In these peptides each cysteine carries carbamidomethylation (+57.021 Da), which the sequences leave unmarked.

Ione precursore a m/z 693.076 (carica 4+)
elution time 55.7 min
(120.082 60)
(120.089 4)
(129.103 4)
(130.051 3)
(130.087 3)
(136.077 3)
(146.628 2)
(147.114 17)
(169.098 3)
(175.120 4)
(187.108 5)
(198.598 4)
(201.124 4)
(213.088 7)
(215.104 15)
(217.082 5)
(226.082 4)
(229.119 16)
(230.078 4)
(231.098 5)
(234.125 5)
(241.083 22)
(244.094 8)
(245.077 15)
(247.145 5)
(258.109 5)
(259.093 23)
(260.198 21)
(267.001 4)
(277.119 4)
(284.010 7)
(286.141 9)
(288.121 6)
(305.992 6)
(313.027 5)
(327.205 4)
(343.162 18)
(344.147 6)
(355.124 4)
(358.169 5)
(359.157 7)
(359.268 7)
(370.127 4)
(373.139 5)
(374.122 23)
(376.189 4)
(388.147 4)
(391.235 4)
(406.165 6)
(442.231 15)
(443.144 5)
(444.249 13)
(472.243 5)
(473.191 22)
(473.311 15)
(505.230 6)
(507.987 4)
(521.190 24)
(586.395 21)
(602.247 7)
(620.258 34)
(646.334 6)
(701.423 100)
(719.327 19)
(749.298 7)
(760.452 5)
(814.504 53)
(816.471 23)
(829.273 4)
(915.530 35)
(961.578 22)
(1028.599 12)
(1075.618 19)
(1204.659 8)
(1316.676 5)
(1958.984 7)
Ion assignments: y1 147.114, y2 260.198, y3 359.268, y4 473.311, y5 586.395, y6 701.423, y7 814.504, y8 961.578, y9 1075.618, y10 1204.659, b2 215.104, b3 344.147, b4 473.191, b5 620.258, b6 719.327, y1-H2O 129.103, y1-NH3 130.087, y11-NH3 1316.676, b5-H2O 602.247, a2 187.108, VE-CO internal 201.124, ET-H2O internal 213.088, TD internal 217.082, NE-H2O internal 226.082, VE internal 229.119, DN internal 230.078, ET internal 231.098, EE-H2O internal 241.083, NE internal 244.094, DE internal 245.077, FV internal 247.145, EE internal 259.093, EF internal 277.119, LNV internal 327.205, DLN internal 343.162, NEE-H2O internal 355.124, NEE internal 373.139, DEE internal 374.122, EFV internal 376.189, EEF internal 406.165, DLNV internal 442.231, EEFV internal 505.230, DEEF internal 521.190, F immonium 120.082
Proposed sequence: VDEEFVEEETDNEENFIDLNVLK (99%)
Formula: C120H181N27O48 | Monoisotopic mass: 2768.2552 Da | Cleavages seen: 15 of 22 | Source protein: Intraflagellar transport protein 57 homolog (IFT57, Q9NWB7) | Residues: 190-212 | Observed mass: 2768.275 Da | Residues the ladder does not order: V1-D2, E7-E13

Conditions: Taxonomy: Homo sapiens. The proteins had been digested by trypsin. The fragmentation method was HCD.